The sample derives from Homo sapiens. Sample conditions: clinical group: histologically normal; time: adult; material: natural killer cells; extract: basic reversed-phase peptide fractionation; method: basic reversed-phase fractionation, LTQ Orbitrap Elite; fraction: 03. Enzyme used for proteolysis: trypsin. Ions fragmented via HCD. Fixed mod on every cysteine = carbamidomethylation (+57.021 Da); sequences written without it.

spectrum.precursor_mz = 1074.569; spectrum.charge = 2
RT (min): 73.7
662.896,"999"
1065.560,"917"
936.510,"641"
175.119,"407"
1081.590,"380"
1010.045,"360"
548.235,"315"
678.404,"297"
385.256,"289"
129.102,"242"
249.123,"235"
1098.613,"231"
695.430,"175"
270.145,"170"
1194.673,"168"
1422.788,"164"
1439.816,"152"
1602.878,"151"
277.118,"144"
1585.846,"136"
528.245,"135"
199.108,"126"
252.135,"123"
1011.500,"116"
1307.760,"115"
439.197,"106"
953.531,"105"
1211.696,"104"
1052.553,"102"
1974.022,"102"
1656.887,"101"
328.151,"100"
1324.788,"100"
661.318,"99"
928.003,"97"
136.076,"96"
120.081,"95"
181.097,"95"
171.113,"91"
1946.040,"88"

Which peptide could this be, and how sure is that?
EFPTAYDLLGAFQPGRPLR [very high, 99%]

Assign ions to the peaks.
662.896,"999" [y12^2]
1065.560,"917" [parent-H2O^2]
936.510,"641" [y17^2]
175.119,"407" [y1]
1081.590,"380" [y10-NH3]
1010.045,"360" [y18^2]
548.235,"315" [int. PTAYD]
678.404,"297" [y6-NH3]
385.256,"289" [y3]
129.102,"242" [?]
249.123,"235" [a2]
1098.613,"231" [y10]
695.430,"175" [y6]
270.145,"170" [int. PTA]
1194.673,"168" [y11-NH3]
1422.788,"164" [y13-NH3]
1439.816,"152" [y13]
1602.878,"151" [y14]
277.118,"144" [b2]
1585.846,"136" [y14-NH3]
528.245,"135" [b5-H2O]
199.108,"126" [int. PT]
252.135,"123" [int. PTA-H2O]
1011.500,"116" [?]
1307.760,"115" [y12-NH3]
439.197,"106" [?]
953.531,"105" [y8-NH3]
1211.696,"104" [y11]
1052.553,"102" [?]
1974.022,"102" [b18]
1656.887,"101" [y15-NH3]
328.151,"100" [?]
1324.788,"100" [y12]
661.318,"99" [int. PTAYDL]
928.003,"97" [y17-NH3^2]
136.076,"96" [immonium Y]
120.081,"95" [immonium F]
181.097,"95" [int. PT-H2O]
171.113,"91" [int. LG]
1946.040,"88" [?]

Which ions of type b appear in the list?
b2 and b18.

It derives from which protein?
Protein THEMIS2 (THEMIS2, Q5TEJ8), residues 330 to 348.

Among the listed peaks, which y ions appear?
y1, y3, y6, y10, y11, y12, y13, y14, y17 and y18.